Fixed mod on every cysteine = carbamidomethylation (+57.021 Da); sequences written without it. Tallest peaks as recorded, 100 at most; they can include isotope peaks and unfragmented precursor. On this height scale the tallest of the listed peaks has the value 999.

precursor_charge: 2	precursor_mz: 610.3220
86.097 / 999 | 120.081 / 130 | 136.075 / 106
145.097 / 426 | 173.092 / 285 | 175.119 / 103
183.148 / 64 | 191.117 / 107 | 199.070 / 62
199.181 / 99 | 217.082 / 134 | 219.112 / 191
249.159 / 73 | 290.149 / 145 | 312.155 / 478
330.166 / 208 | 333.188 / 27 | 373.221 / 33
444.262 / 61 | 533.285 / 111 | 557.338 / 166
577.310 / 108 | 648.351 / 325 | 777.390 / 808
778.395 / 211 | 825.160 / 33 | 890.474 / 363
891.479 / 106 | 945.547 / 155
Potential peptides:
* DTLIEAMIASR (99%)
Modifications: none
Elemental formula: C51H90N14O18S
Monoisotopic mass: 1218.6278 Da
Mass error: +1.3 ppm
Explained intensity: 64%
Bonds covered: 7 of 10
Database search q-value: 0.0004
Protein's organism: Pseudomonas putida
Neutral mass: 1218.629 Da
Explained peaks: 86.097 (immonium L/I), 777.390 (y7), 312.155 (b3-H2O), 890.474 (y8), 648.351 (y6), 778.395 (y7 isotope), 330.166 (b3), 217.082 (b2), 577.310 (y5), 891.479 (y8 isotope), 175.119 (y1), 199.070 (b2-H2O), 333.188 (y3)

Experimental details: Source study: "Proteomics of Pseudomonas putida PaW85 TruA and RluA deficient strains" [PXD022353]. Species sampled: Pseudomonas putida KT2440. Recorded for this sample: strain: PaW85 (KT2440 isogenic); material: whole cells; genotype: wild type; medium: M9 glucose + casamino acids; time: mid-log phase. Proteins were proteolysed with trypsin. The measurements were made on LTQ Orbitrap XL.